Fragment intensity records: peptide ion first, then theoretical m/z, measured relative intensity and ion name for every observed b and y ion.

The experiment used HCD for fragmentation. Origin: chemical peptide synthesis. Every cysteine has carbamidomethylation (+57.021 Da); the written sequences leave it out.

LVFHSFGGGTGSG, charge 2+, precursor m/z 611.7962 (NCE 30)
#1 163.071(100%) <y2>
#2 213.160(97%) <b2>
#3 220.093(34%) <y3>
#4 321.140(11%) <y4>
#5 378.162(5%) <y5>
#6 435.183(2%) <y6>
#7 451.730(6%) <b9++>
#8 492.205(8%) <y7>
#9 497.287(28%) <b4>
#10 502.253(9%) <b10++>
#11 530.764(10%) <b11++>
#12 574.280(6%) <b12++>
#13 584.319(32%) <b5>
#14 726.305(4%) <y9>
#15 731.388(20%) <b6>
#16 788.409(24%) <b7>
#17 845.430(23%) <b8>
#18 863.364(4%) <y10>
#19 902.452(45%) <b9>
#20 1003.500(25%) <b10>
#21 1010.433(18%) <y11>
#22 1060.521(39%) <b11>
#23 1109.501(5%) <y12>

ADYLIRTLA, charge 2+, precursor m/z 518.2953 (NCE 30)
#1 187.071(21%) <b2>
#2 203.139(4%) <y2>
#3 350.135(39%) <b3>
#4 366.706(2%) <b6++>
#5 425.263(4%) <y7++>
#6 460.288(38%) <y4>
#7 463.219(7%) <b4>
#8 573.372(100%) <y5>
#9 576.303(1%) <b5>
#10 686.456(62%) <y6>
#11 732.404(6%) <b6>
#12 833.452(14%) <b7>
#13 849.519(37%) <y7>
#14 946.536(3%) <b8>
#15 964.546(7%) <y8>

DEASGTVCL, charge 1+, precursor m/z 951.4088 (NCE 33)
#1 245.077(49%) <b2>
#2 292.133(100%) <y2>
#3 316.114(55%) <b3>
#4 391.201(14%) <y3>
#5 403.146(22%) <b4>
#6 460.167(5%) <b5>
#7 549.270(1%) <y5>
#8 561.215(17%) <b6>
#9 636.302(2%) <y6>
#10 660.284(4%) <b7>

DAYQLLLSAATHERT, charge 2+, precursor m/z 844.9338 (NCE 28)
#1 120.066(4%) <y1>
#2 187.071(4%) <b2>
#3 276.167(9%) <y2>
#4 350.135(23%) <b3>
#5 405.209(14%) <y3>
#6 478.193(39%) <b4>
#7 542.268(18%) <y4>
#8 549.799(5%) <y10++>
#9 591.277(55%) <b5>
#10 606.341(9%) <y11++>
#11 643.316(25%) <y5>
#12 670.370(14%) <y12++>
#13 704.361(39%) <b6>
#14 714.353(38%) <y6>
#15 751.902(14%) <y13++>
#16 785.390(54%) <y7>
#17 787.420(5%) <y14++>
#18 817.445(14%) <b7>
#19 872.422(100%) <y8>
#20 904.477(5%) <b8>
#21 985.506(93%) <y9>
#22 1046.552(4%) <b10>
#23 1098.590(71%) <y10>
#24 1211.674(36%) <y11>
#25 1339.733(9%) <y12>
#26 1413.701(4%) <b13>

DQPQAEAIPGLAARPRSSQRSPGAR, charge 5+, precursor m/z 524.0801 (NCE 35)
#1 175.119(20%) <y1>
#2 244.093(49%) <b2>
#3 303.178(1%) <y3>
#4 386.215(2%) <y7++>
#5 400.230(5%) <y4>
#6 429.731(2%) <y8++>
#7 473.247(2%) <y9++>
#8 475.931(1%) <y13+++>
#9 487.262(3%) <y5>
#10 499.610(3%) <y14+++>
#11 537.305(5%) <y15+++>
#12 556.312(10%) <y16+++>
#13 588.663(100%) <y17+++>
#14 599.824(1%) <y11++>
#15 626.357(10%) <y18+++>
#16 650.036(16%) <y19+++>
#17 693.051(16%) <y20+++>
#18 716.730(37%) <y21+++>
#19 759.416(10%) <y22+++>
#20 805.453(1%) <y15++>
#21 882.490(6%) <y17++>

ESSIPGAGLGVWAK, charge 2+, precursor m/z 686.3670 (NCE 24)
#1 217.082(2%) <b2>
#2 218.150(1%) <y2>
#3 304.114(18%) <b3>
#4 404.229(2%) <y3>
#5 417.198(9%) <b4>
#6 478.272(38%) <y10++>
#7 534.814(3%) <y11++>
#8 560.319(2%) <y5>
#9 730.425(4%) <y7>
#10 801.462(1%) <y8>
#11 858.483(4%) <y9>
#12 955.536(100%) <y10>
#13 1155.652(1%) <y12>

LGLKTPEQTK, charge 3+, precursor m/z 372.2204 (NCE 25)
#1 147.113(4%) <y1>
#2 171.113(10%) <b2>
#3 248.160(4%) <y2>
#4 301.661(7%) <y5++>
#5 376.219(5%) <y3>
#6 416.232(24%) <y7++>
#7 472.774(8%) <y8++>
#8 501.285(100%) <y9++>
#9 505.262(4%) <y4>
#10 513.340(3%) <b5>
#11 602.314(47%) <y5>
#12 703.362(37%) <y6>
#13 831.457(9%) <y7>

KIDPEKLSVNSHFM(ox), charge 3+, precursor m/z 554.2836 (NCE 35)
#1 166.053(100%) <y1>
#2 242.186(15%) <b2>
#3 313.122(56%) <y2>
#4 356.205(6%) <b6++>
#5 357.213(59%) <b3>
#6 412.747(9%) <b7++>
#7 450.181(26%) <y3>
#8 537.213(18%) <y4>
#9 539.771(15%) <y9++>
#10 583.309(29%) <b5>
#11 604.292(3%) <y10++>
#12 651.255(32%) <y5>
#13 652.819(53%) <y11++>
#14 674.865(6%) <b12++>
#15 710.332(24%) <y12++>
#16 711.404(18%) <b6>
#17 750.324(18%) <y6>
#18 766.874(9%) <y13++>
#19 837.356(44%) <y7>
#20 950.440(21%) <y8>
#21 1078.535(6%) <y9>

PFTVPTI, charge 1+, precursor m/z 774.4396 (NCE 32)
#1 233.150(64%) <y2>
#2 245.128(92%) <b2>
#3 330.202(92%) <y3>
#4 346.176(100%) <b3>
#5 445.245(35%) <b4>
#6 530.318(47%) <y5>
#7 542.297(26%) <b5>
#8 643.345(25%) <b6>

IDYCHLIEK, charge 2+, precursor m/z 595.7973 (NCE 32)
#1 147.113(54%) <y1>
#2 229.118(61%) <b2>
#3 276.155(41%) <y2>
#4 320.195(4%) <y5++>
#5 345.139(2%) <b5++>
#6 389.239(33%) <y3>
#7 392.182(9%) <b3>
#8 400.210(20%) <y6++>
#9 401.681(2%) <b6++>
#10 481.742(99%) <y7++>
#11 502.324(33%) <y4>
#12 539.255(100%) <y8++>
#13 552.212(3%) <b4>
#14 639.382(63%) <y5>
#15 689.271(64%) <b5>
#16 799.413(61%) <y6>
#17 802.355(73%) <b6>
#18 915.439(18%) <b7>
#19 962.476(67%) <y7>
#20 1044.482(15%) <b8>
#21 1077.503(89%) <y8>

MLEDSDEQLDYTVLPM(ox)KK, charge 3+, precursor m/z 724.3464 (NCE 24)
#1 147.113(2%) <y1>
#2 245.132(41%) <b2>
#3 374.174(7%) <b3>
#4 489.201(4%) <b4>
#5 519.296(20%) <y4>
#6 612.339(2%) <y10++>
#7 632.380(9%) <y5>
#8 676.368(4%) <y11++>
#9 731.448(4%) <y6>
#10 740.889(7%) <y12++>
#11 798.403(7%) <y13++>
#12 832.496(7%) <y7>
#13 841.919(17%) <y14++>
#14 899.432(39%) <y15++>
#15 948.362(2%) <b8>
#16 963.954(100%) <y16++>
#17 995.559(7%) <y8>
#18 1020.496(26%) <y17++>
#19 1110.586(7%) <y9>

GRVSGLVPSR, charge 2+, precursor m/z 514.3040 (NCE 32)
#1 175.119(67%) <y1>
#2 214.130(28%) <b2>
#3 262.151(3%) <y2>
#4 285.672(2%) <b6++>
#5 313.198(4%) <b3>
#6 359.204(50%) <y3>
#7 400.230(2%) <b4>
#8 407.743(2%) <y8++>
#9 457.252(3%) <b5>
#10 458.272(19%) <y4>
#11 485.793(6%) <y9++>
#12 570.336(29%) <b6>
#13 571.356(15%) <y5>
#14 628.378(37%) <y6>
#15 669.404(100%) <b7>
#16 715.410(76%) <y7>
#17 814.478(56%) <y8>
#18 853.489(27%) <b9>